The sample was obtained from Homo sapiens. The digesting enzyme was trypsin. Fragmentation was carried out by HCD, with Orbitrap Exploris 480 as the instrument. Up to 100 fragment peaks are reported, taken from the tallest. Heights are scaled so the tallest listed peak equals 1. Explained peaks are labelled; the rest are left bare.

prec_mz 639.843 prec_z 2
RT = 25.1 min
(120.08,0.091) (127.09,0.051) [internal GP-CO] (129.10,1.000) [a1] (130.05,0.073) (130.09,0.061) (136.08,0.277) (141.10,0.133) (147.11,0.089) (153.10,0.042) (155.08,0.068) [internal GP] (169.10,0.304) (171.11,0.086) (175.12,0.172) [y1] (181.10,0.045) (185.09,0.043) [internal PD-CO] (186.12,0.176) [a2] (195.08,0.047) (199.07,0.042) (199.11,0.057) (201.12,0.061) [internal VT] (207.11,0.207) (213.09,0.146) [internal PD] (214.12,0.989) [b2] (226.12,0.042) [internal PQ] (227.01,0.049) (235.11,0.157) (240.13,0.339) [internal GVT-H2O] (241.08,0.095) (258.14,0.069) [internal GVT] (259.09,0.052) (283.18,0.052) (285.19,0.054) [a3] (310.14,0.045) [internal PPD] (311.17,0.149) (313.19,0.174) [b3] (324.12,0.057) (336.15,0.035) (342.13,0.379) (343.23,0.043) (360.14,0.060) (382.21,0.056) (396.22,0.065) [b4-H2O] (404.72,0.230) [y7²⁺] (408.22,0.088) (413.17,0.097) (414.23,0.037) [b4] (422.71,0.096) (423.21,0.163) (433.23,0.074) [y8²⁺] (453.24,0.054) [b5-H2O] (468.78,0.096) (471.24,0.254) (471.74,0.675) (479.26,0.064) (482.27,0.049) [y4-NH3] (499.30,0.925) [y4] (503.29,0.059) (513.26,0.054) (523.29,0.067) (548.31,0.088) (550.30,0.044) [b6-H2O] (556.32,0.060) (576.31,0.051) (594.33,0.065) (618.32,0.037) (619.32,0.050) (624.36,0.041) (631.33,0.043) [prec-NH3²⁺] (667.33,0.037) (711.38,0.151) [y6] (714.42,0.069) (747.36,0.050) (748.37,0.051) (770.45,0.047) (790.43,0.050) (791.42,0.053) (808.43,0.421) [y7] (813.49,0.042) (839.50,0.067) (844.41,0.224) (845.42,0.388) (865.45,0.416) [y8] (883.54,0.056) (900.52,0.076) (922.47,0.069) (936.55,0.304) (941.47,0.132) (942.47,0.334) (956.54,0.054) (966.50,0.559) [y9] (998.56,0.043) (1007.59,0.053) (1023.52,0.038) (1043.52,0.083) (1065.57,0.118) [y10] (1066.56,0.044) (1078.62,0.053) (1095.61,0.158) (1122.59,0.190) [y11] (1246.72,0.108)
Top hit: [+57.0215]-VGVTGPPDPQVR, probability 85%
Molecular formula: C55H91N17O18 | Calculated mass: 1277.6728 Da | Explained intensity: 47% | Cleavages seen: 8 of 11 | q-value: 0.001 | Residues whose order the peaks leave open: P7-D8, P9-V11